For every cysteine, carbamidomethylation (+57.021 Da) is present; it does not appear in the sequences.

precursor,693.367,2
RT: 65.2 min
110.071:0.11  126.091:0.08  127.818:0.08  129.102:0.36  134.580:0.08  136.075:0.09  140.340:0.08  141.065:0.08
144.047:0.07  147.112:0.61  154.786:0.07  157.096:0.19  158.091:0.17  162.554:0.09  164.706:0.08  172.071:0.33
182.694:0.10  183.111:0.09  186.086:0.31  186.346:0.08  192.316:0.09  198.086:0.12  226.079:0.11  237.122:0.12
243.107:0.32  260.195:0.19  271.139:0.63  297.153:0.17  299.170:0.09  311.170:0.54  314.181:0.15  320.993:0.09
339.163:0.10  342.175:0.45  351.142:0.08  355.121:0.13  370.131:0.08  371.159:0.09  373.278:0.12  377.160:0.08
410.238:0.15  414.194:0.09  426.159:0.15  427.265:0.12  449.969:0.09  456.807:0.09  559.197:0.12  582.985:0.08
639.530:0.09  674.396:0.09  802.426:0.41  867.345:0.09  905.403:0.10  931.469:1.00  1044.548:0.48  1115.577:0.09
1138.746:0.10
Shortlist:
- VGNALEENADILK [confident]
Chemical formula: C59H100N16O22
Monoisotopic mass: 1384.7198 Da
Explained intensity: 58%
From protein: Bm2122 (Bm2122, A0A4E9FDB5)
Location: 130-142
Species: Brugia malayi
Precursor neutral mass: 1384.719 Da
Residues the ladder does not order: V1-G2, E7-D10
Peaks accounted for: a2 at 129.102 | y1 at 147.112 | b2 at 157.096 | internal NA-CO at 158.091 | internal GN at 172.071 | internal NA at 186.086 | internal GNA at 243.107 | y2 at 260.195 | b3 at 271.139 | internal NAL at 299.170 | a4 at 314.181 | b4 at 342.175 | y3 at 373.278 | internal NADI at 414.194 | y7 at 802.426 | y8 at 931.469 | y9 at 1044.548

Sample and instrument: The sample comes from Brugia malayi. Sample details: material: whole worms; time: adult female; treatment: PNGase F deglycosylation in 18O water; extract: total tryptic peptides (no enrichment). Cleaved with trypsin. Spectra from Q Exactive, fragmentation method HCD.